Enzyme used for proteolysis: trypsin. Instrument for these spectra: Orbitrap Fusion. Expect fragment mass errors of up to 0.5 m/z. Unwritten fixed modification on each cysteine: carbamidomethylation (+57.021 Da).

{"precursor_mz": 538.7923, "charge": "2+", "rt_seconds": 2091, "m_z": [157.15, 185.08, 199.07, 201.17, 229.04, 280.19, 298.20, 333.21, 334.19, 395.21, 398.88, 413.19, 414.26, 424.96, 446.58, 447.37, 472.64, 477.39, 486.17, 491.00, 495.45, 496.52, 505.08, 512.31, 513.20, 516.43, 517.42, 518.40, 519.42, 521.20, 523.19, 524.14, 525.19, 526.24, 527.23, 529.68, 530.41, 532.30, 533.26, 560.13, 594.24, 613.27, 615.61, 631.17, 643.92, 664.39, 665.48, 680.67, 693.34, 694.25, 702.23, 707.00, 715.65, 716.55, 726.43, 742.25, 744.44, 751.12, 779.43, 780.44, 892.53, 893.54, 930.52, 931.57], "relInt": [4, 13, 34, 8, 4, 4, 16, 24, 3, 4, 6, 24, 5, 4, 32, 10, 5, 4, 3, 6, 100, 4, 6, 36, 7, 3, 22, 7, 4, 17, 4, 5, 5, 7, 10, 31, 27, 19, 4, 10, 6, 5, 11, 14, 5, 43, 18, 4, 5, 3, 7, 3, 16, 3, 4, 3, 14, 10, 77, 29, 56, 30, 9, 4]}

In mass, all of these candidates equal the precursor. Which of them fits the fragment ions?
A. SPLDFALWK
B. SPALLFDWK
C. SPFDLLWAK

SPLDFALWK, labeled A. Matches (b and y ions) = 14 for A, 8 for B and 8 for C.

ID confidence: almost certain, 99%
Marked peaks: 495.45 y8++, 779.43 y6, 892.53 y7, 664.39 y5, 446.58 y7++, 529.68 precursor-H2O++, 893.54 y7 isotope, 780.44 y6 isotope, 413.19 b4, 333.21 y2, 517.42 y4, 532.30 a5, 665.48 y5 isotope, 298.20 b3, 744.44 b7, 185.08 b2, 930.52 b8, 518.40 y4 isotope, 613.27 b6-H2O, 414.26 b4 isotope, 280.19 b3-H2O, 726.43 b7-H2O, 157.15 a2, 931.57 b8 isotope, 395.21 b4-H2O